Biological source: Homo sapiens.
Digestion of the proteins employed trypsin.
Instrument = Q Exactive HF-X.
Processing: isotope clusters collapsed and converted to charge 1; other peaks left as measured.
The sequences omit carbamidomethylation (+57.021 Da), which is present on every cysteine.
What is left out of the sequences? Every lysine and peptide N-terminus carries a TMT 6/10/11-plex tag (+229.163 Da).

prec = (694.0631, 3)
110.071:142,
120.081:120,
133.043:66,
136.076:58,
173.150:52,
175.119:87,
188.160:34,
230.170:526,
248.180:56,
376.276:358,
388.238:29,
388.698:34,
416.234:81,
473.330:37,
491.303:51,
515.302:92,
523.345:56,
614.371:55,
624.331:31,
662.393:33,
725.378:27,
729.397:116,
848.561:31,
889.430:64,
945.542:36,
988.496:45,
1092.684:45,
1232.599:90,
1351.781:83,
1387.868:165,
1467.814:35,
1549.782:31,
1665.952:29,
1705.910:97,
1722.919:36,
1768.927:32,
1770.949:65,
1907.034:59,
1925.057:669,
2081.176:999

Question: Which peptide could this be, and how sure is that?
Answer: GEVVDCVIMKDK
Chance of being right: 99%
Could also be: none in contention

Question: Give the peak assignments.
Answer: y1 at 376.276 | y2 at 491.303 | y3 at 848.561 | y5 at 1092.684 | y7 at 1351.781 | b2 at 416.234 | b3 at 515.302 | b4 at 614.371 | b5 at 729.397 | b6 at 889.430 | b7 at 988.496 | a2 at 388.238 | immonium C(cam) at 133.043 | intact tag at 230.170